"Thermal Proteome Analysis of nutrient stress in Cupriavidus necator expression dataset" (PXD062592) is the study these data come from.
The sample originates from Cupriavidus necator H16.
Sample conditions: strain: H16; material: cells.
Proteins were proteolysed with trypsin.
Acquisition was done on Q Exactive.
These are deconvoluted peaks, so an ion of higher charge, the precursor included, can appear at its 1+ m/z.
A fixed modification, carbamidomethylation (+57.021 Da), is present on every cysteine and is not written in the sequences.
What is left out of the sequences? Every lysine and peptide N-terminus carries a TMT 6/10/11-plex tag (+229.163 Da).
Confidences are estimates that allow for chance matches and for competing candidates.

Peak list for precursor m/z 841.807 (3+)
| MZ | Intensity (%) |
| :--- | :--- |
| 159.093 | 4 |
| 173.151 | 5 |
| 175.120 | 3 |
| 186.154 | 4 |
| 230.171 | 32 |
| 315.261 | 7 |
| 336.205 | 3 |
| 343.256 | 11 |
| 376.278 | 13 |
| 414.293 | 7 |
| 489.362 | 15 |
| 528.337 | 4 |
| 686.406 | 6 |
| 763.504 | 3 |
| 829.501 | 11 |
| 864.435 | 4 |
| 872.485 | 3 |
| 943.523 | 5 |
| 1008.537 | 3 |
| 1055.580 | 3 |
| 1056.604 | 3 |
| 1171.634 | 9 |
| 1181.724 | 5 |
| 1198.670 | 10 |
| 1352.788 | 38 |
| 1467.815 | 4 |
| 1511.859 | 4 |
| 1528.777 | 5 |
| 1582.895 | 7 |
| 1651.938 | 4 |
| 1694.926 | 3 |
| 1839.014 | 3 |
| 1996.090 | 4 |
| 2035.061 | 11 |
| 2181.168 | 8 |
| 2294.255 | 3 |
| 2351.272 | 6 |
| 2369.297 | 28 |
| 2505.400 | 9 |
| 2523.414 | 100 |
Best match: LANGTWAIDGNPVRPQDIK
Chance of being right: 99%
Mods: only the fixed ones | Elemental formula: C107[13C]8H185N29[15N]2O32 | Explained intensity: 75% | Bonds covered: 12 of 18 | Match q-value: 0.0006 | Source protein: Intracellular poly(3-hydroxybutyrate) depolymerase (phaZ1, Q0KCI0) | Precursor neutral mass: 2522.399 Da | Order not fixed by the main ion series: G4-T5, G10-N11, P12-R14, P15-D17
Ions assigned: 376.28 -> y(1) | 489.36 -> y(2) | 829.50 -> y(5) | 1181.72 -> y(8) | 1352.79 -> y(10) | 1467.82 -> y(11) | 1651.94 -> y(13) | 1996.09 -> y(16) | 2181.17 -> y(18) | 343.26 -> b(1) | 414.29 -> b(2) | 528.34 -> b(3) | 686.41 -> b(5) | 872.49 -> b(6) | 943.52 -> b(7) | 1056.60 -> b(8) | 1171.63 -> b(9) | 1694.93 -> b(14) | 2035.06 -> b(17) | 315.26 -> a(1) | 2523.41 -> prec | 159.09 -> imm W | 230.17 -> whole tag